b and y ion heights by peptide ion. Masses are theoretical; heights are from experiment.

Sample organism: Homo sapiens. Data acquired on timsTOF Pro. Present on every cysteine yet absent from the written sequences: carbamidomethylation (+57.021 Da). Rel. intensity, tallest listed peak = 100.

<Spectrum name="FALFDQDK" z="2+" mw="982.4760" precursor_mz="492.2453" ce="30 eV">
<MZ>262.140 332.197 390.198 505.225 652.294 765.378 836.415 837.378</MZ>
<ab>50 39 30 36 100 50 87 23</ab>
<label>"y2" "b3" "y3" "y4" "y5" "y6" "y7" "b7"</label>
</Spectrum>

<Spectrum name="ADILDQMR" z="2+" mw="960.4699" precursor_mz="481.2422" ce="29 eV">
<MZ>413.239 434.218 549.245 662.329 775.413 890.440</MZ>
<ab>57 67 61 100 46 63</ab>
<label>"b4" "y3" "y4" "y5" "y6" "y7"</label>
</Spectrum>

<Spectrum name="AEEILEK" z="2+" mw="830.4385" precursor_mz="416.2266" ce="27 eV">
<MZ>276.155 330.130 389.239 502.324 631.366 760.409</MZ>
<ab>54 49 100 24 99 47</ab>
<label>"y2" "b3" "y3" "y4" "y5" "y6"</label>
</Spectrum>

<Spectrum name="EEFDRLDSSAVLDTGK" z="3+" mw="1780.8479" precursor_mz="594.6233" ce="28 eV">
<MZ>420.209 533.293 631.341 632.361 703.398 790.430 826.910 877.463 905.400 1105.573 1249.570</MZ>
<ab>71 100 44 48 31 13 62 44 78 68 46</ab>
<label>"y4" "y5" "y12(2+)" "y6" "y7" "y8" "y15(2+)" "y9" "b7" "y11" "b11"</label>
</Spectrum>

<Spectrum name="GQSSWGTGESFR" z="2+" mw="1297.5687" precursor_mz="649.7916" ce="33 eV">
<MZ>273.119 409.219 538.262 546.231 595.283 696.331 753.353 939.432 1026.464 1113.496 1124.464</MZ>
<ab>12 9 13 18 20 5 100 19 14 44 13</ab>
<label>"b3" "y3" "y4" "b5" "y5" "y6" "y7" "y8" "y9" "y10" "b11"</label>
</Spectrum>

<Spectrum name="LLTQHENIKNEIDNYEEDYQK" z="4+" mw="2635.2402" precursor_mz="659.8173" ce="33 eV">
<MZ>275.171 438.235 553.262 660.849 682.304 722.383 774.904 811.347 836.426 949.510 974.410 1203.480</MZ>
<ab>100 97 91 89 53 51 81 64 36 98 39 45</ab>
<label>"y2" "y3" "y4" "b11(2+)" "y5" "b6" "b13(2+)" "y6" "b7" "b8" "y7" "y9"</label>
</Spectrum>

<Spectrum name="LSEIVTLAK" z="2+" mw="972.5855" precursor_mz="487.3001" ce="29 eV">
<MZ>330.166 331.234 432.282 443.250 531.350 643.366 644.434 773.477 827.487 860.509</MZ>
<ab>100 57 51 64 88 27 66 39 50 53</ab>
<label>"b3" "y3" "y4" "b4" "y5" "b6" "y6" "y7" "b8" "y8"</label>
</Spectrum>